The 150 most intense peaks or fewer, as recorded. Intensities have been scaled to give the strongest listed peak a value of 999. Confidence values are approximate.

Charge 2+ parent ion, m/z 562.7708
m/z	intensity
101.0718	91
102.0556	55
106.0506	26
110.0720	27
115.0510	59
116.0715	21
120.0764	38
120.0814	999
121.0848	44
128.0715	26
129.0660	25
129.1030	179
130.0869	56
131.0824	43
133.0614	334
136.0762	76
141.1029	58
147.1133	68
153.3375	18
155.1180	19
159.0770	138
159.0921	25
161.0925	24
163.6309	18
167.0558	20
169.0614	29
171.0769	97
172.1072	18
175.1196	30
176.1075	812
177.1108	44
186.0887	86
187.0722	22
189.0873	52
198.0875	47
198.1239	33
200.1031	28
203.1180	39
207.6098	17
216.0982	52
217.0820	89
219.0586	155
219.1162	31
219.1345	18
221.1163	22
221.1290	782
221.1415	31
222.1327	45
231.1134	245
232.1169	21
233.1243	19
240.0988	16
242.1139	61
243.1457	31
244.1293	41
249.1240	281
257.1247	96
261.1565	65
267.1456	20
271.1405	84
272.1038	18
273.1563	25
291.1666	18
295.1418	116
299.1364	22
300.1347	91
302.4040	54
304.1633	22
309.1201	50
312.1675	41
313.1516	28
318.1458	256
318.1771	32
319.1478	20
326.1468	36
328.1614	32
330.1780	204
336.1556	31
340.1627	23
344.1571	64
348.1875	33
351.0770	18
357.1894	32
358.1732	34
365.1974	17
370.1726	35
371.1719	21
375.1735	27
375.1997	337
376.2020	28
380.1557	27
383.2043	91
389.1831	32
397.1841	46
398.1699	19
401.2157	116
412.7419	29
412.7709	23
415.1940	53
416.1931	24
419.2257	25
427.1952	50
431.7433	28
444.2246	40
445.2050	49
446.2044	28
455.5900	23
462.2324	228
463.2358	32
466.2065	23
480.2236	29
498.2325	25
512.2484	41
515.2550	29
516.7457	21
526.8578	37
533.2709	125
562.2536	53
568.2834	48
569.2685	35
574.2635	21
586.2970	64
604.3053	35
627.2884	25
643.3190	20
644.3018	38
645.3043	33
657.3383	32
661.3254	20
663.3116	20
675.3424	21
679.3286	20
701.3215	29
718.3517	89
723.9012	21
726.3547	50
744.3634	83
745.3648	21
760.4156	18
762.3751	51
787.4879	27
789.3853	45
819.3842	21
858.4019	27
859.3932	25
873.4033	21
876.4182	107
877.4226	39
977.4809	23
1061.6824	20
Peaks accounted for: 101.0718 [Q immonium], 115.0510 [y1-H2O], 120.0814 [F immonium], 121.0848 [F immonium M+1], 129.0660 [AG internal], 131.0824 [SA-CO internal], 133.0614 [y1], 159.0770 [SA internal], 161.0925 [TS-CO internal], 171.0769 [TS-H2O internal], 172.1072 [QA-CO internal], 186.0887 [GQ internal], 189.0873 [TS internal], 198.0875 [SAG-H2O internal], 200.1031 [QA internal], 216.0982 [SAG internal], 221.1290 [a2], 222.1327 [a2 M+1], 231.1134 [b2-H2O], 232.1169 [b2-H2O M+1], 249.1240 [b2], 257.1247 [AGQ internal], 312.1675 [SK(gg)-H2O internal], 318.1458 [b3-H2O], 319.1478 [b3-H2O M+1], 328.1614 [AGQA internal], 330.1780 [SK(gg) internal], 336.1556 [b3], 344.1571 [SAGQ internal], 357.1894 [y2-H2O], 358.1732 [y2-NH3], 375.1997 [y2], 376.2020 [y2 M+1], 383.2043 [ASK(gg)-H2O internal], 389.1831 [b4-H2O], 401.2157 [ASK(gg) internal], 444.2246 [y3-H2O], 445.2050 [y3-NH3], 446.2044 [y3-NH3 M+1], 462.2324 [y3], 463.2358 [y3 M+1], 515.2550 [y4-H2O], 533.2709 [y4], 574.2635 [b6-H2O], 643.3190 [y5-H2O], 644.3018 [y5-NH3], 661.3254 [y5], 663.3116 [b7], 701.3215 [y6-NH3], 718.3517 [y6], 789.3853 [y7], 858.4019 [y8-H2O], 859.3932 [y8-NH3], 876.4182 [y8], 877.4226 [y8 M+1]
Call: FTSAGQASK(gg)N
Probability correct: 0.99
Other possibilities: none
Precursor mass error: +1.1 ppm; Bond coverage: 8 of 9; Protein: Heterogeneous nuclear ribonucleoprotein L-like (HNRNPLL, Q8WVV9); Taxon: Homo sapiens; Measured neutral mass: 1123.527 Da; Specificity: one end was not made by the enzyme

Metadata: The sample was taken from Homo sapiens. Experimental condition: strain: U2OS; material: cells; treatment: MG132 (proteasome inhibitor); dose: 10 µM; time: 4 h; medium: DMEM with 10% fetal bovine serum; extract: diGly (K-ε-GG) antibody enrichment; fraction: pool P2. The peptides come from proteins digested with trypsin. Instrument = Q Exactive; fragmentation = HCD.